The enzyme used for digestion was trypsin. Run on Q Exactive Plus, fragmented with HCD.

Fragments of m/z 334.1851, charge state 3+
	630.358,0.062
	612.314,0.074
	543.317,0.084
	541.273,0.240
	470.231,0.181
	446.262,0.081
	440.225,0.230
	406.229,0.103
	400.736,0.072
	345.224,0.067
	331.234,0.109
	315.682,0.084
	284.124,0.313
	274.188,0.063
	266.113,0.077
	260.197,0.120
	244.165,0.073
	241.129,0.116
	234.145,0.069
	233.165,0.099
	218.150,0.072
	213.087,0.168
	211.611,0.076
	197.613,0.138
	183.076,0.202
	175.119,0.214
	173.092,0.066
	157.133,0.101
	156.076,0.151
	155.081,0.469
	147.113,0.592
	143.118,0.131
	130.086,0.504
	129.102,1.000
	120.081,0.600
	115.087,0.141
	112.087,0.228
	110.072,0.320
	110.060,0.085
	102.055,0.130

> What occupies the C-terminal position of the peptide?
Lysine [K].

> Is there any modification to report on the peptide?
No reportable modification.

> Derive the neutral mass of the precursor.
Result 999.533 Da; calc: (m/z − 1.00728) × 3.

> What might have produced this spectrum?
EATRPDALK
Posterior probability: 99%

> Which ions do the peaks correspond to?
147.113 → y1
260.197 → y2
331.234 → y3
446.262 → y4
543.317 → y5
400.736 → y7++
129.102 → y1-H2O
130.086 → y1-NH3
183.076 → b2-H2O
284.124 → b3-H2O
440.225 → b4-H2O
102.055 → a1
173.092 → a2
112.087 → R-NH3 immonium

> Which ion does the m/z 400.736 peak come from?
m/z 400.736 is y7++: the last 7 residues (TRPDALK), charge 2+.

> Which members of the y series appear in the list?
y1, y2, y3, y4, y5 and y7.

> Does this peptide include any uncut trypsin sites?
Zero missed sites.